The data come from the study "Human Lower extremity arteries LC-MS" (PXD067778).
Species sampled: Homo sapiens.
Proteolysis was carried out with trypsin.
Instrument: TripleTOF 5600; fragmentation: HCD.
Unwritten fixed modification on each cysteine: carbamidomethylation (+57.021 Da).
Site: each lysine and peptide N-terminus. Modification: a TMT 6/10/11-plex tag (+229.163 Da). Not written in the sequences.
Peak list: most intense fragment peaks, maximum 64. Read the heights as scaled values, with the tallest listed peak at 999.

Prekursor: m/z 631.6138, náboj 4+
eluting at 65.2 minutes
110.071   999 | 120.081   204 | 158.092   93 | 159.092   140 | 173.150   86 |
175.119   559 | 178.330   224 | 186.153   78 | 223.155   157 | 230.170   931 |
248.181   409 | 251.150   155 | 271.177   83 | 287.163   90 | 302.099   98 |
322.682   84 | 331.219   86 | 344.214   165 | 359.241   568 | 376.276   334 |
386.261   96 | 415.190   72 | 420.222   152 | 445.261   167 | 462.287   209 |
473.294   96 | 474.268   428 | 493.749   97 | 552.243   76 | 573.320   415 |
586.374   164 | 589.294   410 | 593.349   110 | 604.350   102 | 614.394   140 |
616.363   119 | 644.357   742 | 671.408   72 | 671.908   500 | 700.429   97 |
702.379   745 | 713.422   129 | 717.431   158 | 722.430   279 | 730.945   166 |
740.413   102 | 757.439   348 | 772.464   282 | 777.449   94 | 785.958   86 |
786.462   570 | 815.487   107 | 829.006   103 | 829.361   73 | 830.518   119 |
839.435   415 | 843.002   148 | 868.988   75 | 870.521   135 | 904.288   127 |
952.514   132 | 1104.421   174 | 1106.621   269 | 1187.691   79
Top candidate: NTQAILKDTQLHLDDALR (99%)
Mods: only the fixed ones | Molecular formula: C104[13C]8H189N29[15N]2O34 | Share of listed intensity explained: 70% | Bonds covered: 16 of 17 | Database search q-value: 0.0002 | Source protein: Myosin-1 (MYH1, P12882) | Protein's organism: Homo sapiens | Neutral mass: 2522.426 Da
What each peak is:
110.071	imm(H)
158.092	y_1-NH3
175.119	y_1
223.155	int. LH-CO
230.170	whole tag
251.150	int. LH
271.177	y_2-NH3
302.099	int. DDA
344.214	b_1
359.241	y_3
420.222	y_7^2+
445.261	b_2
473.294	int. KD
474.268	y_4
573.320	b_3
586.374	int. LKD
589.294	y_5
614.394	b_7^2+
616.363	a_4
644.357	b_4
671.908	b_8^2+
702.379	y_6
713.422	b_9-H2O^2+
722.430	b_9^2+
740.413	b_5-NH3
757.439	b_5
777.449	b_10-H2O^2+
786.462	b_10^2+
839.435	y_7
843.002	b_11^2+
870.521	b_6
952.514	y_8